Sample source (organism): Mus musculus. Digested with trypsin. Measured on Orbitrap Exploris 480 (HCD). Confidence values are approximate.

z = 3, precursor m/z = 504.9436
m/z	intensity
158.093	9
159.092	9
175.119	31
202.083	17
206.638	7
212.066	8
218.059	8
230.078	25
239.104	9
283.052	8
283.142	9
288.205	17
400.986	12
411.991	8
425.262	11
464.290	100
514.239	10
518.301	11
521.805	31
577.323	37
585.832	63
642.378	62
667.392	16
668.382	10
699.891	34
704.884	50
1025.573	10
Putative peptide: NDLQDLREQILR (0.99)
Monoisotopic mass: 1511.8056 Da
Share of listed intensity explained: 71%
Precursor neutral mass: 1511.809 Da
Residues the ladder does not order: L6-I10
Interpreted peaks: {"y(1)-NH3": 158.09, "y(1)": 175.12, "a(2)": 202.08, "b(2)-H2O": 212.07, "b(2)": 230.08, "y(2)": 288.21, "y(7) 2+": 464.29, "y(8) 2+": 521.81, "y(9)-NH3 2+": 577.32, "y(9) 2+": 585.83, "y(10) 2+": 642.38, "y(11) 2+": 699.89, "y(8)-NH3": 1025.57}